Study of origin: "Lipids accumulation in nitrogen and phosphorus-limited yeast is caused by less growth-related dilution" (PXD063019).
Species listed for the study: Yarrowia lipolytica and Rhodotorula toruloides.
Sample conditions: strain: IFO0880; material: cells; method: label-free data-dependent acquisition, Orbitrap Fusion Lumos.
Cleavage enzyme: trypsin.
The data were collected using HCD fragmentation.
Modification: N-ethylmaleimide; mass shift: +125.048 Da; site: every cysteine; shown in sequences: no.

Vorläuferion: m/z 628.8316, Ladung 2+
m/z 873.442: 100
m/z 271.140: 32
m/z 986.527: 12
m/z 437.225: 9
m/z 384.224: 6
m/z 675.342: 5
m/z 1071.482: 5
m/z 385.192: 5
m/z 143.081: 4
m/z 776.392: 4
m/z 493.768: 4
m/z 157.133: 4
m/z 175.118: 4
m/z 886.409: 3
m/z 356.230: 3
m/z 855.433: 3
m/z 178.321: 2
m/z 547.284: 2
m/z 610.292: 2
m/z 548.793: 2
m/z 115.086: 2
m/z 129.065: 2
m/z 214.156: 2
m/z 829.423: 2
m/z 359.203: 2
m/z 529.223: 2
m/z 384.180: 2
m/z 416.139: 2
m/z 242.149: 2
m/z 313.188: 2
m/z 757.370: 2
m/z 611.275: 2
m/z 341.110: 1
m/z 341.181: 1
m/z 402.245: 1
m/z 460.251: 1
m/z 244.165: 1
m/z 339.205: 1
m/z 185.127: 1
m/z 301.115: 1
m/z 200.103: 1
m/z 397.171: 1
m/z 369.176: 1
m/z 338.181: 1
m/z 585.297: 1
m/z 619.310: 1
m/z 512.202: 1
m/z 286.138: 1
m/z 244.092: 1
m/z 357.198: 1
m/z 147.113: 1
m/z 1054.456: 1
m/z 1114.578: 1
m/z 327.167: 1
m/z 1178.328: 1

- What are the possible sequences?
  AAQLPTGASTPSR
ID confidence: 0.99

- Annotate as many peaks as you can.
  175.12 = y1 +R | 359.20 = y3 +PS | 460.25 = y4 +T | 547.28 = y5 +S | 675.34 = y7 +GA | 776.39 = y8 +T | 873.44 = y9 +P | 437.23 = y9^2 | 986.53 = y10 +L | 493.77 = y10^2 | 1114.58 = y11 +Q | 143.08 = b2 +AA | 271.14 = b3 +Q | 384.22 = b4 +L | 855.43 = y9-H2O | 548.79 = y11-H2O^2 | 115.09 = a2 | 356.23 = a4 | 129.07 = internal-GA | 200.10 = internal-AQ | 214.16 = internal-QL-CO | 242.15 = internal-QL | 286.14 = internal-STP | 313.19 = internal-AQL | 327.17 = internal-PTGA | 339.21 = internal-QLP

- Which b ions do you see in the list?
  b2, b3 and b4.